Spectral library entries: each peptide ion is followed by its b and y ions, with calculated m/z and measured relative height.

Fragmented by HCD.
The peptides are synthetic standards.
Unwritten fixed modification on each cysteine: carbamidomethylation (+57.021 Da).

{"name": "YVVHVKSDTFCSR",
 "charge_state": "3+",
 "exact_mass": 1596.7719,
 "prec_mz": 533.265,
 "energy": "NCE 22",
 "mz_array": [1099.520, 1000.452, 872.357, 785.325, 717.862, 670.298, 668.821, 668.327, 618.793, 598.335, 588.806, 569.250, 550.264, 515.272, 500.729, 499.266, 464.748, 422.182, 363.719, 362.207, 335.652, 263.139, 262.151, 175.119],
 "intensity_array": [1, 2, 4, 2, 9, 9, 67, 100, 41, 3, 4, 6, 12, 7, 5, 5, 12, 6, 3, 4, 2, 26, 1, 1],
 "ann": ["y9", "y8", "y7", "y6", "y12++", "y5", "b11++", "y11++", "y10++", "b5", "b10++", "y4", "y9++", "b9++", "y8++", "b4", "b8++", "y3", "b6++", "b3", "y5++", "b2", "y2", "y1"]}

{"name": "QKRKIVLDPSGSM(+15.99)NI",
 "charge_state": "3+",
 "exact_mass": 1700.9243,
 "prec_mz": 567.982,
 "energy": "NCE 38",
 "mz_array": [1222.727, 1165.705, 981.620, 866.593, 785.922, 753.509, 728.901, 655.383, 654.441, 611.867, 583.356, 541.357, 539.840, 491.314, 433.800, 413.262, 393.180, 377.258, 327.724, 246.145, 132.102],
 "intensity_array": [6, 2, 100, 20, 5, 18, 15, 65, 11, 57, 24, 11, 10, 79, 18, 6, 4, 15, 2, 29, 26],
 "ann": ["b11", "b10", "b8", "b7", "b14++", "b6", "b13++", "b12++", "b5", "b11++", "b10++", "b4", "b9++", "b8++", "b7++", "b3", "y3", "b6++", "b5++", "y2", "y1"]}

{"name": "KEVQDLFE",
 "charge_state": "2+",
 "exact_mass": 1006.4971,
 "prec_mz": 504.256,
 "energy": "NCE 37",
 "mz_array": [713.383, 600.299, 485.272, 357.213, 295.129, 258.145, 243.140, 148.060],
 "intensity_array": [13, 40, 7, 13, 38, 9, 2, 100],
 "ann": ["b6", "b5", "b4", "b3", "y2", "b2", "b4++", "y1"]}

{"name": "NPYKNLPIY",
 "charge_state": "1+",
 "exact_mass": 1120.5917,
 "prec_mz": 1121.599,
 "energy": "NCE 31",
 "mz_array": [1007.556, 940.525, 910.503, 827.441, 747.440, 730.388, 617.304, 505.302, 503.261, 392.218, 375.166, 295.165, 212.103, 182.081],
 "intensity_array": [6, 7, 2, 6, 15, 100, 76, 9, 44, 17, 75, 2, 28, 3],
 "ann": ["y8", "b8", "y7", "b7", "y6", "b6", "b5", "y4", "b4", "y3", "b3", "y2", "b2", "y1"]}